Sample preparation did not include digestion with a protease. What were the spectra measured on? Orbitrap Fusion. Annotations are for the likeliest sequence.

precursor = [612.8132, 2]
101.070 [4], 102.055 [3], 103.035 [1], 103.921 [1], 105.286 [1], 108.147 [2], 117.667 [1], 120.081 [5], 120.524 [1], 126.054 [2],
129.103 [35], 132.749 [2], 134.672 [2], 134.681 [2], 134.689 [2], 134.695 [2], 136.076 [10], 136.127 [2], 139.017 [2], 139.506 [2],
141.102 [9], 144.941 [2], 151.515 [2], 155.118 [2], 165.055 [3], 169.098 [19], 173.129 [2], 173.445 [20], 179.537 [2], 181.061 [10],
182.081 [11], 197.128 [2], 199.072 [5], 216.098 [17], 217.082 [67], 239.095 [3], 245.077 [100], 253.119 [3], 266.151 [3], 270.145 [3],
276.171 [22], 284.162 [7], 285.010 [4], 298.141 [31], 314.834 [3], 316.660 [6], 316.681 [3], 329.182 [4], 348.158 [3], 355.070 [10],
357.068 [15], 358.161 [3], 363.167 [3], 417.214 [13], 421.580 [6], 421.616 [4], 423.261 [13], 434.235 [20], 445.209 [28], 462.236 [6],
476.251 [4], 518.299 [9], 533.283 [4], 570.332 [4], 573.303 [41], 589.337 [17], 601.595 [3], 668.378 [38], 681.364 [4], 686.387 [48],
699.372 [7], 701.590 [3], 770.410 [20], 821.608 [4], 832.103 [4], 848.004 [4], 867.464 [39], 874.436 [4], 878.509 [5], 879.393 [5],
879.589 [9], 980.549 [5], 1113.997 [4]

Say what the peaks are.
182.081 [y1], 423.261 [y3], 570.332 [y4], 699.372 [y5], 770.410 [y6], 867.464 [y7], 434.235 [y7²⁺], 980.549 [y8], 245.077 [b2], 358.161 [b3], 681.364 [y5-H2O], 217.082 [a2], 298.141 [internal-PAE], 348.158 [internal-AEF], 445.209 [internal-PAEF], 476.251 [internal-AEFK], 518.299 [internal-EFKL], 573.303 [internal-PAEFK], 686.387 [internal-PAEFKL], 102.055 [imm(E)], 120.081 [imm(F)], 136.076 [imm(Y)]

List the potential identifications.
DELPAEFKLY (0.99)

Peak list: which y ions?
y1, y3, y4, y5, y6, y7 and y8.

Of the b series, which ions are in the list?
b2 and b3.

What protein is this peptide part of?
Cilia- and flagella-associated protein 20 (CFAP20, Q9Y6A4), residues 175 to 184.

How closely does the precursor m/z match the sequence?
Calculated m/z 612.8110 implies an error of +3.6 ppm.